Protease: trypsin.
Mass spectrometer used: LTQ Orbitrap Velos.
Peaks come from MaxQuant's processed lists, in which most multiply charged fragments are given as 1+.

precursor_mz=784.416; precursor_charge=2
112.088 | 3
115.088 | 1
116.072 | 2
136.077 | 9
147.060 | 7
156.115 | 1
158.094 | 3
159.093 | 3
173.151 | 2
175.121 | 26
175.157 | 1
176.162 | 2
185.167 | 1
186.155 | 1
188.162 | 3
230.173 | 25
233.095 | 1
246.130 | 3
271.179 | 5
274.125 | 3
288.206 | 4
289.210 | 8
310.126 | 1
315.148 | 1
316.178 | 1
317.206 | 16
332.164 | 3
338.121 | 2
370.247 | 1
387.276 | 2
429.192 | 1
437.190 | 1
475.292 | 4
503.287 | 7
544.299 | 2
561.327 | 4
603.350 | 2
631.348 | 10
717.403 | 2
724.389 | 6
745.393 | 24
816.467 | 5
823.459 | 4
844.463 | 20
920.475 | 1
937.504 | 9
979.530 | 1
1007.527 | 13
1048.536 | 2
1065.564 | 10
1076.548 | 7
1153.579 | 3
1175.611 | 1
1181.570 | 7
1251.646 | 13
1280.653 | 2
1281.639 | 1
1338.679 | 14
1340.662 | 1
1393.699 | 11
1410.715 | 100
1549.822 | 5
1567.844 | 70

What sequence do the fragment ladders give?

Precursor: m/z 784.416; charge: 2+; neutral mass: 1566.817 Da.

y ladder (C-terminus first), start = water + proton (19.018):
y1 175.121: +156.103 = R
y2 288.206: +113.085 = L/I
y3 387.276: +99.070 = V
y4 561.327: +174.051 = C(+71.04)
y5 724.389: +163.062 = Y
y6 823.459: +99.070 = V
y7 937.504: +114.045 = N
y8 1065.564: +128.060 = Q
y9 1251.646: +186.082 = W
From the last y ion to the intact peptide (MH+): 316.18 = S with the terminal +229.16

From the N-terminus, the b series, with one proton (1.007) as its origin:
b1 317.206: +316.199 = S with the terminal +229.16
b2 503.287: +186.081 = W
b3 631.348: +128.061 = Q
b4 745.393: +114.045 = N
b5 844.463: +99.070 = V
b6 1007.527: +163.064 = Y
b7 1181.570: +174.043 = C(+71.04)
b8 1280.653: +99.083 = V
The whole peptide (MH+ - H2O) lies 269.16 above the last b ion, matching residues not identified by this step

(tmt)-SWQNVYC(pam)VLR is the matched peptide, and its calculated mass is 1566.818 Da. These steps cannot tell L from I.

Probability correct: 99%
Annotation: 175.121 (y1); 288.206 (y2); 387.276 (y3); 561.327 (y4); 724.389 (y5); 823.459 (y6); 937.504 (y7); 1065.564 (y8); 1251.646 (y9); 317.206 (b1); 503.287 (b2); 631.348 (b3); 745.393 (b4); 844.463 (b5); 1007.527 (b6); 1181.570 (b7); 1280.653 (b8); 158.094 (y1-NH3); 271.179 (y2-NH3); 370.247 (y3-NH3); 544.299 (y4-NH3); 920.475 (y7-NH3); 1048.536 (y8-NH3); 289.210 (a1); 475.292 (a2); 603.350 (a3); 816.467 (a5); 979.530 (a6); 1153.579 (a7); 1567.844 (p); 246.130 (int C(pam)V-CO); 274.125 (int C(pam)V); 310.126 (int YC(pam)-CO); 315.148 (int WQ); 338.121 (int YC(pam)); 429.192 (int WQN); 437.190 (int VYC(pam)); 112.088 (immonium R-NH3); 136.077 (immonium Y); 159.093 (immonium W); 230.173 (whole tag)